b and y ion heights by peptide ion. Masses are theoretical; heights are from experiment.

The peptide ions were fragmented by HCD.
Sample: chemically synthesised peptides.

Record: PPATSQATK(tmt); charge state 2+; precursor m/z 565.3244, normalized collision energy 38
195.11[2000] [b2]
266.15[2700] [b3]
367.20[2000] [b4]
376.28[5400] [y1]
477.32[8101] [y2]
516.80[8701] [y8++]
548.36[10000] [y3]
653.33[1100] [b7]
676.42[4199] [y4]
763.45[7300] [y5]
864.50[5000] [y6]
935.54[3799] [y7]
1032.59[3201] [y8]

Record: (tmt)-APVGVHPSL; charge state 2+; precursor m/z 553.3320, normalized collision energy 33
110.07[5898] [imm H]
132.10[200] [y1]
219.13[1200] [y2]
301.21[1801] [b1]
316.19[10000] [y3]
395.74[5098] [b6++]
444.27[500] [b7++]
453.25[1000] [y4]
487.78[1600] [b8++]
554.35[2500] [b4]
653.42[9800] [b5]
790.48[8101] [b6]
805.46[500] [y8]

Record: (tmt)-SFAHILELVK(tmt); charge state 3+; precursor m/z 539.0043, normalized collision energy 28
336.69[9438] [b4++]
376.28[4084] [y1]
393.23[7744] [b5++]
449.77[4788] [b6++]
475.34[4929] [y2]
514.29[10000] [b7++]
535.31[1971] [b3]
570.83[4648] [b8++]
588.43[3662] [y3]
620.37[704] [b9++]
672.37[3521] [b4]
717.47[4648] [y4]
785.45[563] [b5]
830.55[4648] [y5]
943.64[282] [y6]

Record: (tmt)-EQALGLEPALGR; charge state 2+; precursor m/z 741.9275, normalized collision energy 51
175.12[6201] [y1]
232.14[1500] [y2]
345.22[900] [y3]
359.21[9102] [b1]
416.26[400] [y4]
487.27[10000] [b2]
513.31[5801] [y5]
558.31[8701] [b3]
671.39[3601] [b4]
728.41[8398] [b5]
755.44[200] [y7]
812.46[400] [y8]
841.50[1300] [b6]
970.54[1000] [b7]
996.58[300] [y10]
1124.64[200] [y11]

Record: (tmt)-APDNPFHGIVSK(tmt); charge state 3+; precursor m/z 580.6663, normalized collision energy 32
301.21[1100] [b1]
376.28[1200] [y1]
435.27[5498] [y6++]
463.31[4299] [y2]
504.76[3701] [b7++]
508.81[200] [y7++]
513.29[3601] [b3]
533.27[7598] [b8++]
557.33[1000] [y8++]
562.38[6802] [y3]
589.81[2700] [b9++]
614.36[1400] [y9++]
627.33[8501] [b4]
639.35[1300] [b10++]
675.46[2600] [y4]
682.86[200] [b11++]
720.40[800] [y11++]
724.38[600] [b5]
732.48[10000] [y5]
869.54[2800] [y6]
871.45[6099] [b6]
1016.61[300] [y7]

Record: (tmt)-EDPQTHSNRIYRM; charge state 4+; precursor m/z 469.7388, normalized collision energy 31
359.21[900] [b1]
359.52[500] [y8+++]
393.20[200] [y9+++]
426.73[100] [y6++]
468.24[1300] [y11+++]
469.22[300] [y3]
469.91[600] [b10+++]
470.25[2400] [y7++]
474.24[10000] [b2]
538.77[2200] [y8++]
571.29[600] [b3]
582.31[300] [y4]
589.30[3701] [y9++]
653.33[1200] [y10++]
699.35[400] [b4]
701.85[100] [y11++]

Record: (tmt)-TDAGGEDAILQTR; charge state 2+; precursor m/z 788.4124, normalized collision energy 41
175.12[5498] [y1]
276.17[1600] [y2]
331.22[1899] [b1]
404.23[1200] [y3]
446.24[7998] [b2]
517.28[2400] [b3]
574.30[2000] [b4]
630.39[700] [y5]
631.32[1899] [b5]
701.43[9502] [y6]
760.37[1700] [b6]
816.46[1300] [y7]
875.39[10000] [b7]
946.43[6401] [b8]
1002.52[500] [y9]
1059.54[2800] [y10]
1130.58[3799] [y11]
1172.60[400] [b10]
1245.61[700] [y12]

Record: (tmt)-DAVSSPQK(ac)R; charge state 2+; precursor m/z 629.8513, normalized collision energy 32
175.12[10000] [y1]
345.20[8999] [b1]
416.23[6499] [b2]
515.30[8101] [b3]
570.34[3401] [y4]
602.33[3999] [b4]
657.37[1801] [y5]
689.37[8198] [b5]
744.40[6201] [y6]
843.47[2000] [y7]
914.51[9302] [y8]
1084.58[2400] [b8]

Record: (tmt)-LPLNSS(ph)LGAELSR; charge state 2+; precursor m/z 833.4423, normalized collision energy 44
175.12[6802] [y1]
262.15[1500] [y2]
343.25[10000] [b1]
375.24[2500] [y3]
440.31[1200] [b2]
504.28[800] [y4]
553.39[900] [b3]
575.31[400] [y5]
632.34[1500] [y6]
667.43[1500] [b4]
745.42[1300] [y7]

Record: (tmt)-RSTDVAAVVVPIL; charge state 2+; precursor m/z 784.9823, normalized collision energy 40
132.10[300] [y1]
245.19[900] [y2]
342.24[1600] [y3]
386.27[300] [b1]
430.25[2900] [b6++]
441.31[100] [y4]
465.76[10000] [b7++]
515.30[6099] [b8++]
564.83[1600] [b9++]
614.37[100] [b10++]
689.38[2100] [b4]
788.45[300] [b5]
859.48[700] [b6]
930.52[3401] [b7]
1029.59[2800] [b8]
1128.66[1801] [b9]
1227.73[300] [b10]